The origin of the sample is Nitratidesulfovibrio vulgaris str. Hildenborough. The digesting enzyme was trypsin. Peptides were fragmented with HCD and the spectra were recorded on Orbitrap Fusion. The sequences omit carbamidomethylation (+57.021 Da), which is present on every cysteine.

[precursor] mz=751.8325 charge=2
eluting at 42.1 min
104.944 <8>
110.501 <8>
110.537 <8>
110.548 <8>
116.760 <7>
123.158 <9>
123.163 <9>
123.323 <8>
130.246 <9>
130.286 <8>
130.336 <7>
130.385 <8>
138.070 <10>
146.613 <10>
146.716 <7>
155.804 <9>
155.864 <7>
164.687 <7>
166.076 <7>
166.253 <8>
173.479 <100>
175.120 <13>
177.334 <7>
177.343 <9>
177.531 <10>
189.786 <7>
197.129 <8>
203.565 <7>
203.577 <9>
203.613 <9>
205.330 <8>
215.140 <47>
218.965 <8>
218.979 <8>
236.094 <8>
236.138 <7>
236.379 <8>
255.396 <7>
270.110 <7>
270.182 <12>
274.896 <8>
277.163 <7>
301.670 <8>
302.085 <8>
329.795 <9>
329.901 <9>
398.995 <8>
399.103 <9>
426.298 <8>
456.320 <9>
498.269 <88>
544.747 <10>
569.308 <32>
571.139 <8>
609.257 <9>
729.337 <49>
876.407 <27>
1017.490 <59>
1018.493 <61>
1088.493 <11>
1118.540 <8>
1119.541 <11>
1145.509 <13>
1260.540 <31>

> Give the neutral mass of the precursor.
By the relation M = (m/z − 1.00728) × 2, M is 1501.650 Da.

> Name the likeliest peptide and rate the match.
EIDGPDFCAPPER
Certainty: confident, 99%

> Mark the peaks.
498.269 [y4] | 729.337 [y6] | 215.140 [a2] | 569.308 [y5] | 1260.540 [y11] | 876.407 [y7] | 175.120 [y1] | 1145.509 [y10] | 1088.493 [y9] | 544.747 [y9++] | 609.257 [b6-H2O] | 270.110 [internal DGP]

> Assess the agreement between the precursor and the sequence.
With a calculated m/z of 751.8326, the error comes to -0.2 ppm.